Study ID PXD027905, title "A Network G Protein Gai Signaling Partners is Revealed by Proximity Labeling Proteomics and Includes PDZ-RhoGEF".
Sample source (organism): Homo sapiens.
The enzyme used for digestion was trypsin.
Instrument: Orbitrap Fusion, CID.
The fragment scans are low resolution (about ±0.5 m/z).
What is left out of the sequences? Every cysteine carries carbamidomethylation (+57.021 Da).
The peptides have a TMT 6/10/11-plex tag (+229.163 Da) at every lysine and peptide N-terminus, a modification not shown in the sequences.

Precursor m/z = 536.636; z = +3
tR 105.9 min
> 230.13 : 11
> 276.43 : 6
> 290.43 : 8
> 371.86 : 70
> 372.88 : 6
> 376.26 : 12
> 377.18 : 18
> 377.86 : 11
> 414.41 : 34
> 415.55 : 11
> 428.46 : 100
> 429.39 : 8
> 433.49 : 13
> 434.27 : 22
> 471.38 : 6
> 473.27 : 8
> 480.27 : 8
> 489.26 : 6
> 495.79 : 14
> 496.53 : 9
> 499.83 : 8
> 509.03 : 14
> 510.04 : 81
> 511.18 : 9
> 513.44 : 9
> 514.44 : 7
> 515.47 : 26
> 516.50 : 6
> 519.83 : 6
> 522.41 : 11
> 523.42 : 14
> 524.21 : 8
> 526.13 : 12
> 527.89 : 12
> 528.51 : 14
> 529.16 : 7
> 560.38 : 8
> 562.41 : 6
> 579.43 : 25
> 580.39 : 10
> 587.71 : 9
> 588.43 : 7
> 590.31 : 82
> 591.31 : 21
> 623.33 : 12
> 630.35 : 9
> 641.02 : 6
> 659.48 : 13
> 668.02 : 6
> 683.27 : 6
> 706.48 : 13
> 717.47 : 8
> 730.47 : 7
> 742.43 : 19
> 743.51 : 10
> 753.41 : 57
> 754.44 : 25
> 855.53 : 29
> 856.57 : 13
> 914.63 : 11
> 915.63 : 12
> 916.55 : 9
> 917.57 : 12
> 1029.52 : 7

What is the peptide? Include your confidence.
HIVYLYGVCVR, 99%

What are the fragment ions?
* 428.46 = b5++
* 590.31 = y5
* 510.04 = b6++
* 371.86 = b4++
* 753.41 = y6
* 855.53 = b5
* 515.47 = y8++
* 754.44 = y6 13C
* 579.43 = b3
* 434.27 = y3
* 591.31 = y5 13C
* 742.43 = b4
* 377.18 = y6++
* 856.57 = b5 13C
* 743.51 = b4 13C
* 580.39 = b3 13C
* 290.43 = b3++
* 480.27 = b2
* 717.47 = b10++
* 1029.52 = y8
* 668.02 = b9++

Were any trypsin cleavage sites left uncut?
No missed sites.

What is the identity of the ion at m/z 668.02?
For m/z 668.02, the assignment is b9++: the first 9 residues (HIVYLYGVC), charge 2+.